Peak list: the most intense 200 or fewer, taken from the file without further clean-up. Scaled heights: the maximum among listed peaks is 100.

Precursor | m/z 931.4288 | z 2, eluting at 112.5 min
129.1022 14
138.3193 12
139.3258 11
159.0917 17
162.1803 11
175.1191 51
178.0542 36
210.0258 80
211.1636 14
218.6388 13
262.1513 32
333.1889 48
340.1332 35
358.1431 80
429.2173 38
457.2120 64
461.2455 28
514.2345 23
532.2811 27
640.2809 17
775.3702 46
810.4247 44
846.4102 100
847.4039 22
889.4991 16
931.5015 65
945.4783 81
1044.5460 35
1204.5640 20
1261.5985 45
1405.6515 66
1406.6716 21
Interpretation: C[Pyro-carbamidomethyl]TLVGSGC[Carbamidomethyl]VVANEAQASR
Assignment confidence: 0.70
Ions assigned:
175.1191  y1
262.1513  y2
333.1889  y3
340.1332  b3-H2O
358.1431  b3
429.2173  a4
457.2120  b4
461.2455  y4
514.2345  b5
532.2811  y5
640.2809  b7-H2O
775.3702  y7
846.4102  y8
945.4783  y9
1044.5460  y10
1261.5985  y12
1405.6515  y14

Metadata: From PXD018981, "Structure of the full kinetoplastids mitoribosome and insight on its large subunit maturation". The study covers Leishmania tarentolae and Trypanosoma cruzi cruzi. Cleaved with trypsin. For these measurements the instrument was Q Exactive and fragmentation was done by HCD.